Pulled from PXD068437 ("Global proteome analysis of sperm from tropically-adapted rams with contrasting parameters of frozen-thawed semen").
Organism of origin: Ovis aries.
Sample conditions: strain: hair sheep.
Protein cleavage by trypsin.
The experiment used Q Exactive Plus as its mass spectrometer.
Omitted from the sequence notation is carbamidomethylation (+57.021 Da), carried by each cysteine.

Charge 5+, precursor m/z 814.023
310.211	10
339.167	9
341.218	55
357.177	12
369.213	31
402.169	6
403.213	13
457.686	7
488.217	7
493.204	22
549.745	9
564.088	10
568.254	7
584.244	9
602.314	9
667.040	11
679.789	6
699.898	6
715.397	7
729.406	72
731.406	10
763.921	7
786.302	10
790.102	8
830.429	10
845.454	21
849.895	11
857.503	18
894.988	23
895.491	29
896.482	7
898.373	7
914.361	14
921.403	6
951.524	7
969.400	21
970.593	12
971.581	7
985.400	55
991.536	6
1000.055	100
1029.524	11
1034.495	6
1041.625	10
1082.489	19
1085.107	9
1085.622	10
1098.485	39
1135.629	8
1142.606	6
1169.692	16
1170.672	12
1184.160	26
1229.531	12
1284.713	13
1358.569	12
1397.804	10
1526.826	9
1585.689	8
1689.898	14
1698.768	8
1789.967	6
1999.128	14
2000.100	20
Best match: HLEGM(ox)SDQAIMELNLPTGIPIVYELDQALKPTKPMR isolated at M+1
Conf.: 98%
Competing matches: n/a
Elemental formula: C179H294N46O55S3
Calculated mass: 4064.0785 Da
Intensity explained: 82%
Cleavages seen: 24 of 35
Protein: Phosphoglycerate mutase (JEQ12_008136, A0A835ZX50)
Location: 196-231
Organism: Ovis aries
Order not fixed by the main ion series: H1-M5, S6-D7, L13-N14, G18-I19, P31-K33, P34-R36
Peak annotations:
310.211	10 internal PIV
339.167	9 internal ELN-H2O
341.218	55 internal LNL
357.177	12 internal ELN
369.213	31 internal LPTG
402.169	6 ?
403.213	13 y3
457.686	7 b8(2+)
488.217	7 internal MELN
493.204	22 b9(2+)
549.745	9 b10(2+)
564.088	10 ?
568.254	7 ?
584.244	9 b5
602.314	9 internal PIVYE
667.040	11 y17(3+)
679.789	6 b12(2+)
699.898	6 ?
715.397	7 internal PIVYEL
729.406	72 y6
731.406	10 ?
763.921	7 y13(2+)
786.302	10 b7
790.102	8 ?
830.429	10 ?
845.454	21 y14(2+)
849.895	11 b15(2+)
857.503	18 y7
894.988	23 y15(2+)
895.491	29 y15(2+) M+1
896.482	7 ?
898.373	7 ?
914.361	14 b8
921.403	6 b9-CH4SO
951.524	7 y16(2+)
969.400	21 ?
970.593	12 y8
971.581	7 ?
985.400	55 b9
991.536	6 y17-NH3(2+)
1000.055	100 y17(2+)
1029.524	11 ?
1034.495	6 b10-CH4SO
1041.625	10 y9
1082.489	19 ?
1085.107	9 y19(2+)
1085.622	10 ?
1098.485	39 b10
1135.629	8 y20(2+)
1142.606	6 ?
1169.692	16 y10
1170.672	12 ?
1184.160	26 y21(2+)
1229.531	12 b11
1284.713	13 y11
1358.569	12 b12
1397.804	10 y12
1526.826	9 y13
1585.689	8 b14
1689.898	14 y14
1698.768	8 b15
1789.967	6 ?
1999.128	14 y17
2000.100	20 ?